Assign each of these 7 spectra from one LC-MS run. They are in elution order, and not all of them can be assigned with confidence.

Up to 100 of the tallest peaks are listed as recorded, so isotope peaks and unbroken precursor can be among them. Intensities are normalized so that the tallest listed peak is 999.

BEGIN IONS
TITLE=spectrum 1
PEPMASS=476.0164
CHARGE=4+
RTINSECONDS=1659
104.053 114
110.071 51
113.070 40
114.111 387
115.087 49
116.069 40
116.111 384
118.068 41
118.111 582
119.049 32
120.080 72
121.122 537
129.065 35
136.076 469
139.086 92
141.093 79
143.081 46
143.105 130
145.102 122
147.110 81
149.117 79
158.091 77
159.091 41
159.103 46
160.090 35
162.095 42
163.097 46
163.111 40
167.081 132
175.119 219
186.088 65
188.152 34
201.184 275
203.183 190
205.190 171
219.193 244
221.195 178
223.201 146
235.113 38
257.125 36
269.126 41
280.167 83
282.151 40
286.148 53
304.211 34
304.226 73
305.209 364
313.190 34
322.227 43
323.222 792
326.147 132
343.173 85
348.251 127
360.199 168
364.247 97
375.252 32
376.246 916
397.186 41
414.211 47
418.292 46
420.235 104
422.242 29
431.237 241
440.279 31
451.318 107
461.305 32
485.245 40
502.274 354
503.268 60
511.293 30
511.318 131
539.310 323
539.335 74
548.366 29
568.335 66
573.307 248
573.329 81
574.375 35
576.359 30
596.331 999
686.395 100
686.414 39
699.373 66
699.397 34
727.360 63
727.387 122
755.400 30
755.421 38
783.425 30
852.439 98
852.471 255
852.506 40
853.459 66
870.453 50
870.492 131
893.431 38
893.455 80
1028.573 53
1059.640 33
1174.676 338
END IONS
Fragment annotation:
Imm-H: 110.071
reporter ion: 114.111
reporter ion: 116.111
reporter ion: 118.111
reporter ion: 121.122
Imm-Y: 136.076
y1-NH3: 158.091
y1: 175.119
y2-NH3: 286.148
a1: 348.251
b1: 376.246
a2: 511.318
b2: 539.310
y4: 596.331
b5-NH3: 852.439
Candidate: (+304.21)-AYSRSSHLVRHQR - 90%

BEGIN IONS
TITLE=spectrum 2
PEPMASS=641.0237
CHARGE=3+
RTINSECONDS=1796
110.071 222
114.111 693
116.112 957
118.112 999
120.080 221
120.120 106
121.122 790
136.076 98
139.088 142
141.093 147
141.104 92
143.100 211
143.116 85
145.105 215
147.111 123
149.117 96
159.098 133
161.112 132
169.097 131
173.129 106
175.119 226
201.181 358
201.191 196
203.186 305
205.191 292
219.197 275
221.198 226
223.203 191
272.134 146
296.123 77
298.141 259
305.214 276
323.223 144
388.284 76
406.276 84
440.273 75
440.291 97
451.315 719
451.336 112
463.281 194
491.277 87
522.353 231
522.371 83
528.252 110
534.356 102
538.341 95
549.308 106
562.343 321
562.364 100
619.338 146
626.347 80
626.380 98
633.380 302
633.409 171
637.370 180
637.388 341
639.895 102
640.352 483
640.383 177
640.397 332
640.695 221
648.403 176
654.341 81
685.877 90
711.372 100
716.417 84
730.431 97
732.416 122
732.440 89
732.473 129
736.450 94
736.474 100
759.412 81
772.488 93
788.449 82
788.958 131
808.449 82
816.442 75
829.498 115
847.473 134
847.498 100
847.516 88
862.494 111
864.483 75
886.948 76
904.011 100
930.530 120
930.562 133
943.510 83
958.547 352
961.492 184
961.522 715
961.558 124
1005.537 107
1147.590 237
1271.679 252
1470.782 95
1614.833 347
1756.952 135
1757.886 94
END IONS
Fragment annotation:
Imm-H: 110.071
reporter ion: 114.111
reporter ion: 116.112
reporter ion: 118.112
reporter ion: 120.120
reporter ion: 121.122
intact tag: 305.214
y1: 451.315
a2: 463.281
b2: 491.277
y2: 538.341
b3: 619.338
b4: 732.416
b6: 1005.537
b11: 1470.782
Candidate: (+304.21)-GEQIWSHAGISK(+304.21) - 90%

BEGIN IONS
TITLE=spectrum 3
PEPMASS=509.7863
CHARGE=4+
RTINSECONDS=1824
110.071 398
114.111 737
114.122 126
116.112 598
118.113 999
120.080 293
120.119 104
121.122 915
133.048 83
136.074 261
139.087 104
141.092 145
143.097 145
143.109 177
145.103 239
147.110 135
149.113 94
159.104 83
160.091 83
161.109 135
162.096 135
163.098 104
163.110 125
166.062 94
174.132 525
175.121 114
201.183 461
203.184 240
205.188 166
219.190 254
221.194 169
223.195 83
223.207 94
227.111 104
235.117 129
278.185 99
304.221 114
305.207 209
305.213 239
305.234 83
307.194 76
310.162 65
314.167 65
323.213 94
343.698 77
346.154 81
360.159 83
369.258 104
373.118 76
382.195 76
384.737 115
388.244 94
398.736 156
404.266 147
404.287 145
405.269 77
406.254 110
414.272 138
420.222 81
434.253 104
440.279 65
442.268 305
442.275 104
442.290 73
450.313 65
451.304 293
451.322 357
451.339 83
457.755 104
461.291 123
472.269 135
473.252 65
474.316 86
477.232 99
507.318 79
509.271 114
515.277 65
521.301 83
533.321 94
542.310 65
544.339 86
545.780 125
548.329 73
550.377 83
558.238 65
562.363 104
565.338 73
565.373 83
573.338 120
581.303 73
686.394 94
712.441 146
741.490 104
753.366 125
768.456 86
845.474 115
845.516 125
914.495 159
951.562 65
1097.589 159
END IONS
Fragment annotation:
Imm-H: 110.071
reporter ion: 114.111
reporter ion: 114.122
reporter ion: 116.112
reporter ion: 118.113
reporter ion: 120.119
reporter ion: 121.122
intact tag: 305.213
b5^2: 398.736
b1: 404.287
y1: 451.322
b6^2: 472.269
b3-H2O: 544.339
b7^2: 545.780
y2: 550.377
b8^2: 581.303
Candidate: (+304.21)-VGTPHFM(+15.99)APEVVK(+304.21) - 65%

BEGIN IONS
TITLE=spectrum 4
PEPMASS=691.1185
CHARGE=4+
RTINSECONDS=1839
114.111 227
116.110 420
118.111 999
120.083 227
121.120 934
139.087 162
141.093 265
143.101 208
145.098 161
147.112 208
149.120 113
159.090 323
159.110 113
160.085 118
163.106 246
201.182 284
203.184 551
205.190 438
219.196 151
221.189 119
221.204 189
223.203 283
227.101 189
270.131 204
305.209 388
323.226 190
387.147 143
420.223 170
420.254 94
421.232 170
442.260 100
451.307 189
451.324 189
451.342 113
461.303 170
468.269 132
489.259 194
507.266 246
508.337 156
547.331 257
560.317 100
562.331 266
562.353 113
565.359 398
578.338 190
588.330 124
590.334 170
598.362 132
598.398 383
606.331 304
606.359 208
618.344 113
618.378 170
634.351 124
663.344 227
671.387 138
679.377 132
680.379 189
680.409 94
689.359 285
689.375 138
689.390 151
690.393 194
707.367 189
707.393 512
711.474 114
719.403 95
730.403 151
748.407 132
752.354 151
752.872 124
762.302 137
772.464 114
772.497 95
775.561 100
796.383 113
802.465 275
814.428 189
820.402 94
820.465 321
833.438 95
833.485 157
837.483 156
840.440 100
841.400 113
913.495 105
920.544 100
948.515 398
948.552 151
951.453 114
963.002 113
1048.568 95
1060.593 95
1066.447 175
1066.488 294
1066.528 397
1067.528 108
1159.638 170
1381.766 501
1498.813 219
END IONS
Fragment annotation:
reporter ion: 114.111
reporter ion: 116.110
reporter ion: 118.111
reporter ion: 121.120
Imm-W: 159.090
intact tag: 305.209
y1: 451.324
b2-H2O: 489.259
b2: 507.266
y2: 508.337
y3: 565.359
a3: 578.338
b3-H2O: 588.330
b3: 606.331
y4: 680.379
b4-H2O: 689.375
b4: 707.393
b5-H2O: 802.465
y9^2: 814.428
b5: 820.465
b6: 948.515
y6-H2O: 951.453
y11-NH3^2: 963.002
y7: 1066.528
y7 isotope: 1067.528
y8: 1498.813
Candidate: (+304.21)-DSVTLQWEK(+304.21)PEC(+57.02)DGGK(+304.21) - 99%

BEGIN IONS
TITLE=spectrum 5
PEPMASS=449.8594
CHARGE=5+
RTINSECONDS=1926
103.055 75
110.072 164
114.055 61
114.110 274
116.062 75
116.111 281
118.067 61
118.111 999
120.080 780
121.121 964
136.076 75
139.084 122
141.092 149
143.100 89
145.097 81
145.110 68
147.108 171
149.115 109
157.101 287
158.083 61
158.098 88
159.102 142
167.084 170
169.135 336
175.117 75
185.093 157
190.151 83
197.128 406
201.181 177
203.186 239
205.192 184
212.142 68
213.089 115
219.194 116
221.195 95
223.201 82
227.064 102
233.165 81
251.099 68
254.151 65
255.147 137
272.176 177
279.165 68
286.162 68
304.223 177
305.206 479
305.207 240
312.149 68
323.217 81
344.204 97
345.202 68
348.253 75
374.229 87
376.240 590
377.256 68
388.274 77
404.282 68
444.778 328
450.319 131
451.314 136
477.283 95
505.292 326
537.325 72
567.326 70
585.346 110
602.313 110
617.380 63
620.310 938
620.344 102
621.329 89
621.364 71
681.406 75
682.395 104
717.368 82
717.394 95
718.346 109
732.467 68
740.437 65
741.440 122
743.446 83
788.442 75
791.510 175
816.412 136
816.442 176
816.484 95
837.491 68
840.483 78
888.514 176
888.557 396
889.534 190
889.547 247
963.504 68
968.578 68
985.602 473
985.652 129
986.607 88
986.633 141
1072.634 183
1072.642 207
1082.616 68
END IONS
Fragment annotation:
reporter ion: 114.110
reporter ion: 116.111
reporter ion: 118.111
reporter ion: 121.121
y1: 175.117
y2-NH3: 255.147
y2: 272.176
a1: 348.253
b1: 376.240
y5^2: 444.778
y10^3: 477.283
b2: 505.292
y8^2: 585.346
b3-H2O: 602.313
b3: 620.310
b4: 717.368
a5: 788.442
y4: 791.510
b5: 816.442
y5: 888.557
b6: 963.504
y6-NH3: 968.578
y6: 985.602
y6 isotope: 986.607
y7: 1072.642
Candidate: (+304.21)-AEDPVFLPSPPSK(+304.21)PR - 99%

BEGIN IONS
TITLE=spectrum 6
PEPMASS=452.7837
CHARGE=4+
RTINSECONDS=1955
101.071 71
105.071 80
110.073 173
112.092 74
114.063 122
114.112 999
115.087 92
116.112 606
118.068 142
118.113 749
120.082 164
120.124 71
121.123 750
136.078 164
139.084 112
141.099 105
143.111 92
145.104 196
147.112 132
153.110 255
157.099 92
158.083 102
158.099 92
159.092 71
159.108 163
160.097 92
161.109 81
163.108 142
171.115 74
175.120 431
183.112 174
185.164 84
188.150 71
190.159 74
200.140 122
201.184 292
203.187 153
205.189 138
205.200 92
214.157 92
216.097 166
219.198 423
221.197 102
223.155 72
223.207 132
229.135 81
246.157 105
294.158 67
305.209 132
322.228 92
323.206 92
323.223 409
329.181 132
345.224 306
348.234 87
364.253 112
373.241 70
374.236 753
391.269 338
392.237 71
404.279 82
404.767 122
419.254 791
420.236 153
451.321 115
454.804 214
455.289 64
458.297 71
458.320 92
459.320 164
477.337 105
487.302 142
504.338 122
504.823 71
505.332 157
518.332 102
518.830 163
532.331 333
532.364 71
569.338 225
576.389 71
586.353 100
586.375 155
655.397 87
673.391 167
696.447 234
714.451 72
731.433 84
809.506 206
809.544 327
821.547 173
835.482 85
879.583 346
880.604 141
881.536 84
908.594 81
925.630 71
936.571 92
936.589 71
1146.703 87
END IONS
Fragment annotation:
Imm-Q: 101.071
reporter ion: 114.112
reporter ion: 116.112
reporter ion: 118.113
reporter ion: 121.123
y1: 175.120
intact tag: 305.209
b1: 419.254
a2: 504.338
y6^2: 518.332
b2: 532.331
y4: 821.547
y5: 936.571
Candidate: (+304.21)-NLLQVDLTK(+304.21)R - 90%

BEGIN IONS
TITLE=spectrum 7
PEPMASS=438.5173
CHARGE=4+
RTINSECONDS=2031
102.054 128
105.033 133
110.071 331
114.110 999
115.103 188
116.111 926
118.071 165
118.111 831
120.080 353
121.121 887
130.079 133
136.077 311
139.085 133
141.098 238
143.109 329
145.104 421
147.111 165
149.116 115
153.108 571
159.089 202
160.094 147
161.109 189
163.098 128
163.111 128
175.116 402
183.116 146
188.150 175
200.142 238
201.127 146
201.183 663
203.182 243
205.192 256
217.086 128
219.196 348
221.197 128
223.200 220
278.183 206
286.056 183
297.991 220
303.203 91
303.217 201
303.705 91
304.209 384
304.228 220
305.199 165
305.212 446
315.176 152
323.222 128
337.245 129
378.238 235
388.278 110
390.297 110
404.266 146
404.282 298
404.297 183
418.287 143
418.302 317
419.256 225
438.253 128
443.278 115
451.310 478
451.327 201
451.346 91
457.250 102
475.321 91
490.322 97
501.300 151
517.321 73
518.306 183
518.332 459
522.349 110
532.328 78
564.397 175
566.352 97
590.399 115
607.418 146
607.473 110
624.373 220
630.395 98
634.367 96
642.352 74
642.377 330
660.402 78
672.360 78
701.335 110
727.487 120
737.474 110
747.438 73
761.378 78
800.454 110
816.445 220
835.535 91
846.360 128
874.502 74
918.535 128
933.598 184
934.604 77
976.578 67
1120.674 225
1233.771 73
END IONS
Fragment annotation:
Imm-E: 102.054
reporter ion: 114.110
reporter ion: 115.103
reporter ion: 116.111
reporter ion: 118.111
reporter ion: 121.121
y1: 175.116
y2^2: 304.209
intact tag: 305.212
b1: 404.282
a2: 490.322
b2-NH3: 501.300
b2: 518.332
y6^2: 532.328
y2-NH3: 590.399
y2: 607.418
b5-NH3: 800.454
y4: 835.535
y7: 1120.674
y8: 1233.771
Candidate: (+304.21)-VNIGEVLDK(+304.21)R - 99%

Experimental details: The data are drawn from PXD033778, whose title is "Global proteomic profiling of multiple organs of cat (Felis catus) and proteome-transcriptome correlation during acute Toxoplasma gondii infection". The specimen is from Felis catus. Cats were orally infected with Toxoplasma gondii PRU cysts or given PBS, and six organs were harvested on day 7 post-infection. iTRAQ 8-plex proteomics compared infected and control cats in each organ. Experimental condition: time: 7 days post-infection. Enzyme: trypsin. The mass spectrometer used for acquisition was TripleTOF 5600.